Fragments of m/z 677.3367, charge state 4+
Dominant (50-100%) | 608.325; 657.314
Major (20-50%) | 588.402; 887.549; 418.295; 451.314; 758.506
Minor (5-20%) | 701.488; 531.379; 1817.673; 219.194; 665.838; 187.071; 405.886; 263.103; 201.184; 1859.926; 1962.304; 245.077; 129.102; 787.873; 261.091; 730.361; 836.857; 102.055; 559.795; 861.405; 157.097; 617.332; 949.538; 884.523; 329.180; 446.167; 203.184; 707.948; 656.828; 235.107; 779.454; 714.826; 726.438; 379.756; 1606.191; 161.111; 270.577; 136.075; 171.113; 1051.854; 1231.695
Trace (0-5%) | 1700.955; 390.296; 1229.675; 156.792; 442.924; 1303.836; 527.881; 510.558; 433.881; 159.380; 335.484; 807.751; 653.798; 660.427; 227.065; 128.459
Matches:
* [iTRAQ8plex]-LLGLGEFDEDP[Oxidation]M[Oxidation]ANS[Phospho]LHK[iTRAQ8plex] (prob. 98%)
Theoretical neutral mass: 2705.3233 Da
Error: -2.1 ppm
Cleavages seen: 10 of 17
Measured neutral mass: 2705.318 Da
Stretches of unproven order: D8-E9, P11-H17
Fragment matches:
imm. E	102.06
internal-LG	171.11
internal-GE	187.07
internal-DE-H2O	227.07
internal-FD-CO	235.11
internal-DE	245.08
internal-P[Oxidation]M[Oxidation]	261.09
internal-FD	263.10
a1	390.30
b1	418.30
internal-P[Oxidation]M[Oxidation]AN	446.17
y1	451.31
b2	531.38
b3	588.40
y8-H3PO4^2	608.33
y8^2	657.31
y9-H3PO4^2	665.84
b4	701.49
y9^2	714.83
y10-H3PO4^2	730.36
b5	758.51
y11-H3PO4^2	787.87
y11^2	836.86
y12-H3PO4^2	861.41
y5-H3PO4	884.52
b6	887.55

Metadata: The sample derives from Phaeodactylum tricornutum. Sample conditions: material: cells; fraction: fraction 1. The mass spectrometer used for acquisition was LTQ Orbitrap Velos.